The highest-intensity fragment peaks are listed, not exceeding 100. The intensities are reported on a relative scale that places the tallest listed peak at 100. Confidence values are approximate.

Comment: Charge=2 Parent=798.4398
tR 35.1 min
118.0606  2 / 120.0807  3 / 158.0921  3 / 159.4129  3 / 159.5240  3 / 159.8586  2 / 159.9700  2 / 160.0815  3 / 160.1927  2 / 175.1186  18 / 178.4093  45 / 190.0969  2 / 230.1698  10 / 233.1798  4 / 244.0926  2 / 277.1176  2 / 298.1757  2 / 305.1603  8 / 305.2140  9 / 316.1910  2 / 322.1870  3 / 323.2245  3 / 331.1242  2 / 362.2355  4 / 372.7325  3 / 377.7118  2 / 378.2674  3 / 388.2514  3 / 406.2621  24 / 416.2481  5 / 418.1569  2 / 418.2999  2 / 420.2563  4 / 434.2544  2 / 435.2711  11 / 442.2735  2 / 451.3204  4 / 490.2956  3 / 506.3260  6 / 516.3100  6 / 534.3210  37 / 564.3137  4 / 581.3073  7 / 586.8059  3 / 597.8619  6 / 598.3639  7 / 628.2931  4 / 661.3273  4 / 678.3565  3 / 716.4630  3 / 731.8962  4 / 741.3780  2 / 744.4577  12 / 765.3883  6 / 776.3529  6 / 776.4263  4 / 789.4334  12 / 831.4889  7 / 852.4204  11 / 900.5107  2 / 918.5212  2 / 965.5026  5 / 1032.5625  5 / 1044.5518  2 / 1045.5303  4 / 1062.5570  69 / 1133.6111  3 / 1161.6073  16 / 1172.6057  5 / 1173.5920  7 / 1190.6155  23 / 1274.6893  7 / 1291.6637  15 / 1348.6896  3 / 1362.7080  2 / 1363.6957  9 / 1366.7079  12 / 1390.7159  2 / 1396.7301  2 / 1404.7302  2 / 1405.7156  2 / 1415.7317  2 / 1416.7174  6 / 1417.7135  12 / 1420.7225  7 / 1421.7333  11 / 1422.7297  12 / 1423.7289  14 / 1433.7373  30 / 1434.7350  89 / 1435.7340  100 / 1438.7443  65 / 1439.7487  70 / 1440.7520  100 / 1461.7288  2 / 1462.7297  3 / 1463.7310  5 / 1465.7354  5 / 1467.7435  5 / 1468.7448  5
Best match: (tmtpro)-TQPLSSNEIFR (99%)
Error: +0.7 ppm
Intensity explained: 32%
Species: Homo sapiens
Precursor neutral mass: 1594.865 Da
Order taken from the database: none
Fragment matches:
y1+ +R	175.1186
y2+ +F	322.1870
y3+ +I	435.2711
y4+ +E	564.3137
y5+ +N	678.3565
y6+ +S	765.3883
y7+ +S	852.4204
y8+ +L	965.5026
y9+ +P	1062.5570
y10+ +Q	1190.6155
b1+ +(tmtpro)-T	406.2621
b2+ +Q	534.3210
b4+ +PL	744.4577
b5+ +S	831.4889
b6+ +S	918.5212
b7+ +N	1032.5625
b8+ +E	1161.6073
b9+ +I	1274.6893
y1-NH3+	158.0921
y2-NH3+	305.1603
y5-NH3+	661.3273
y9-H2O+	1044.5518
y9-NH3+	1045.5303
y10-H2O+	1172.6057
y10-NH3+	1173.5920
y10-H2O++	586.8059
b2-H2O+	516.3100
b6-H2O+	900.5107
b10-NH3+	1404.7302
a1+	378.2674
a2+	506.3260
a4+	716.4630
a8+	1133.6111
precursor-H2O++	789.4334
internal PLS	298.1757
internal SNE	331.1242
internal SSNE	418.1569
internal PLSSNE	628.2931
imm(F)	120.0807
tag ion	305.2140

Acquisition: The sample comes from Homo sapiens. Sample conditions: strain: HCT116; material: cell lysate; extract: soluble fraction after 48-58 °C heat gradient; multiplexed treatments: water control, O-acetyl-ADP-ribose, ADP-ribose, nicotinamide, NAD, AMP (1 mM each). Cleaved with trypsin. The peptide ions were fragmented by HCD; the mass spectrometer was Orbitrap Fusion Lumos.